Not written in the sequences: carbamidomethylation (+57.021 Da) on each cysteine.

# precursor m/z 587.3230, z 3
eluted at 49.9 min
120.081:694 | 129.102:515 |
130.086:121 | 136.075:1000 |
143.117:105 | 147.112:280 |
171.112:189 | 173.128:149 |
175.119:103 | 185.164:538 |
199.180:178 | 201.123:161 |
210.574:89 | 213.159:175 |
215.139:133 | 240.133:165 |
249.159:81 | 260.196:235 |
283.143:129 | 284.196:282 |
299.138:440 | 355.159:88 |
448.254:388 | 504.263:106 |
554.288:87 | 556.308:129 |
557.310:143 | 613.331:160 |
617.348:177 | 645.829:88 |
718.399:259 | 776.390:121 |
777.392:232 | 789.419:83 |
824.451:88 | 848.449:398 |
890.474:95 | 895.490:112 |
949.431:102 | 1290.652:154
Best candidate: VIEKPAGEAFTLEDIK (99%)
Modifications: none; Molecular formula: C80H130N18O26; Calculated mass: 1758.9404 Da; Bond coverage: 9 of 15; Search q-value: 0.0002; Protein: Alanine--glyoxylate aminotransferase (LOC116300507, A0A6P8I9I0); Protein positions: 129-144
Fragment assignments: 120.081: F immonium, 129.102: y1-H2O, 130.086: y1-NH3, 147.112: y1, 185.164: a2, 213.159: b2, 215.139: internal-TL, 260.196: y2, 355.159: internal-PAGE, 448.254: b9++, 504.263: y4, 617.348: y5, 645.829: y12++, 718.399: y6, 824.451: b8, 848.449: y7-NH3, 895.490: b9, 1290.652: y12

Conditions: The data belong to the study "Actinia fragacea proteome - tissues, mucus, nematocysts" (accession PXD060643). Organism: Actinia fragacea. Sample conditions: material: nematocysts; extract: SDT buffer protein extract, trypsin digest. The protease here was trypsin. The mass spectrometer used for acquisition was Q Exactive HF.